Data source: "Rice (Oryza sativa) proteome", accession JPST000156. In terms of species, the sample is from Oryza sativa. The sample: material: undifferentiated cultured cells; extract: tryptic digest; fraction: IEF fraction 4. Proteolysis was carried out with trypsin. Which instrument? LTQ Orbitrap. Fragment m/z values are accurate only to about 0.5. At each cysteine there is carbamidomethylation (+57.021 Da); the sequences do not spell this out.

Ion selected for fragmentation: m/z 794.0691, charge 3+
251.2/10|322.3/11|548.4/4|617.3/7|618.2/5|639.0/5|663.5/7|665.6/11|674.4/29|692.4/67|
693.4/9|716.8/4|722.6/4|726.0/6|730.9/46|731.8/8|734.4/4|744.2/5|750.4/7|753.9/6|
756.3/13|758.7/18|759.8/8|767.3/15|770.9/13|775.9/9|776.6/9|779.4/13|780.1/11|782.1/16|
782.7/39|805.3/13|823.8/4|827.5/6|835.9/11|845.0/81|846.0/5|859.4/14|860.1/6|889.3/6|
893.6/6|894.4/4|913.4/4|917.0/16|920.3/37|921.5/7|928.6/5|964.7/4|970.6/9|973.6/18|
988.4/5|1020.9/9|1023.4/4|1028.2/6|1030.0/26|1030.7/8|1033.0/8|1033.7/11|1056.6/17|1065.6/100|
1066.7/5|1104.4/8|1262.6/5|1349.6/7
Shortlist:
1) LHALIDACHSGTALDLPFLCR - 0.99
PTMs: only the fixed ones
Calculated monoisotopic mass: 2379.1828 Da
Precursor error: +1.1 ppm
Backbone bonds with an ion: 15 of 20
Measured neutral mass: 2379.185 Da
Assigned peaks:
y5+ 692.4
y6+ 805.3
y7+ 920.3
y8+ 1033.7
y9+ 1104.4
y11+ 1262.6
y12+ 1349.6
y13++ 744.2
y14++ 823.8
y15++ 859.4
y16++ 917.0
y17++ 973.6
y18++ 1030.0
y19++ 1065.6
b2+ 251.2
b3+ 322.3
b5+ 548.4
b6+ 663.5
b7+ 734.4
b12++ 639.0
b14++ 730.9
b16++ 845.0
b17++ 893.6
y19-H2O++ 1056.6
b13-H2O++ 665.6
b15-H2O++ 779.4
b16-H2O++ 835.9
b13++ or y5-H2O+ 674.4
y5+ M+1 693.4